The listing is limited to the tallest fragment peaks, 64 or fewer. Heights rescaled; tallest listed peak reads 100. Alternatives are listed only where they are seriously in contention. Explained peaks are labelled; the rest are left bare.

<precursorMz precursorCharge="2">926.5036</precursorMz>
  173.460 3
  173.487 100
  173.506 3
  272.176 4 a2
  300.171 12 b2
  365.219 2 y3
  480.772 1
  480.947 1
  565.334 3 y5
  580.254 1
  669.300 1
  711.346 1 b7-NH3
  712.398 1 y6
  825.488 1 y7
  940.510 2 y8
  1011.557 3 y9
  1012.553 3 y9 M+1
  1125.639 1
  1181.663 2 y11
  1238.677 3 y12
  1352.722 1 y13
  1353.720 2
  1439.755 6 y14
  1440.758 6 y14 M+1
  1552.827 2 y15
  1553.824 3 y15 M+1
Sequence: IWISNGGLADLFTVFAK
Reliability: 0.99
Alternatives: none in contention
Mods: none | Calculated mass: 1850.9931 Da | Intensity explained: 32% | Bonds covered: 11 of 16 | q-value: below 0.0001 | Stretches of unproven order: I1-W2, G7-L8, T13-V14, F15-K17

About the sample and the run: Biological source: Sus scrofa. Enzyme: trypsin. Which instrument? Orbitrap Fusion.